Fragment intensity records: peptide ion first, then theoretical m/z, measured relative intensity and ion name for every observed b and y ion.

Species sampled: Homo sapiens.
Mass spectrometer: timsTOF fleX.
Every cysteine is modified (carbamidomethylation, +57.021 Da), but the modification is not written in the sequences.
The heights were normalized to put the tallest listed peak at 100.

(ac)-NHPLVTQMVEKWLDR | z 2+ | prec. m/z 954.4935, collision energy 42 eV
ion 504.257: 69 b4
ion 603.325: 20 b5
ion 704.373: 71 b6
ion 1076.556: 20 y8
ion 1305.662: 87 y10
ion 1404.730: 100 y11

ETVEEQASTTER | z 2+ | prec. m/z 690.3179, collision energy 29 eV
ion 405.209: 48 y3
ion 459.209: 100 b4
ion 506.257: 59 y4
ion 588.251: 37 b5
ion 593.289: 51 y5
ion 664.326: 26 y6
ion 716.310: 35 b6
ion 787.347: 45 b7
ion 792.385: 46 y7
ion 874.379: 9 b8
ion 921.427: 79 y8
ion 975.427: 60 b9
ion 1050.470: 30 y9
ion 1205.517: 46 b11

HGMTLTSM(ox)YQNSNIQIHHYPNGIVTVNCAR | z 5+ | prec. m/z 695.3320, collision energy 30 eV
ion 406.187: 10 y3
ion 520.230: 100 y4
ion 619.298: 26 y5
ion 720.346: 88 y6
ion 819.402: 31 y14++
ion 819.414: 14 y7
ion 875.375: 77 b8
ion 989.520: 62 y9
ion 1137.015: 40 b19++
ion 1200.615: 28 y11

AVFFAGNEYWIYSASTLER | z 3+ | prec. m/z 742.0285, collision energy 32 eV
ion 417.246: 41 y3
ion 465.250: 59 b4
ion 520.275: 69 y9++
ion 593.308: 21 b6
ion 605.325: 43 y5
ion 676.362: 87 y6
ion 707.351: 26 b7
ion 763.394: 85 y7
ion 836.394: 48 b8
ion 926.458: 100 y8
ion 953.952: 18 y16++
ion 1039.542: 43 y9
ion 1185.536: 69 b10
ion 1225.621: 10 y10
ion 1298.620: 71 b11

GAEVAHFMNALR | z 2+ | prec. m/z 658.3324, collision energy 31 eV
ion 357.177: 60 b4
ion 428.214: 60 b5
ion 473.283: 48 y4
ion 565.273: 100 b6
ion 604.324: 78 y5
ion 712.341: 51 b7
ion 751.392: 61 y6
ion 843.382: 16 b8
ion 888.451: 59 y7
ion 959.488: 64 y8
ion 1028.462: 80 b10
ion 1058.556: 49 y9
ion 1141.546: 52 b11